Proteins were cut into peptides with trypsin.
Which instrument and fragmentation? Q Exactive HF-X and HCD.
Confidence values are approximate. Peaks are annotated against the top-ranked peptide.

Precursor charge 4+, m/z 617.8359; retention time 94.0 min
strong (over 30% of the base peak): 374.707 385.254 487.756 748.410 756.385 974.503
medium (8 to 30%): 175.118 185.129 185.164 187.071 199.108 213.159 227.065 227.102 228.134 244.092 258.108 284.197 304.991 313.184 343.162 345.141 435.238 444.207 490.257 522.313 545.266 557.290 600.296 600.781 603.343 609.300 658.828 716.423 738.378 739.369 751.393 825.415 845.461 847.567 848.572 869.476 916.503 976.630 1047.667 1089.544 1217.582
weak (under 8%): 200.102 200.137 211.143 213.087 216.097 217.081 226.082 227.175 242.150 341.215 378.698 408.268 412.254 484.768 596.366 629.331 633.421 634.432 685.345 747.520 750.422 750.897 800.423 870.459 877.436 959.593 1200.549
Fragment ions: y1 (175.12) | y3 (385.25) | y4 (522.31) | y6 (748.41) | y6(2+) (374.71) | y7 (877.44) | y8 (974.50) | y8(2+) (487.76) | y9 (1089.54) | y9(2+) (545.27) | y10 (1217.58) | y10(2+) (609.30) | y11(2+) (658.83) | y13(2+) (750.90) | y14(2+) (800.42) | b2 (217.08) | b3 (345.14) | b4 (444.21) | b5 (557.29) | b6 (685.35) | b7 (756.39) | b8 (869.48) | y10-NH3 (1200.55) | y10-H2O(2+) (600.30) | y10-NH3(2+) (600.78) | b7-H2O (738.38) | b7-NH3 (739.37) | internal-AL (185.13) | internal-VI-CO (185.16) | internal-PE-CO (199.11) | internal-QA (200.10) | internal-QV-CO (200.14) | internal-PL (211.14) | internal-DP (213.09) | internal-VI (213.16) | internal-DQ-CO (216.10) | internal-PE (227.10) | internal-QV (228.13) | internal-IQ (242.15) | internal-DQ (244.09) | internal-ALV (284.20) | internal-IQA (313.18) | internal-QVI (341.22) | internal-DQV (343.16) | internal-VIQA (412.25) | y13(2+) isotope (751.39)
Top hit: TDQVIQALVALVQDPEPEHPLR 0.99
Molecular formula: C109H178N30O35 | Calculated monoisotopic mass: 2467.3071 Da | Precursor mass error: +3.0 ppm | Measured neutral mass: 2467.314 Da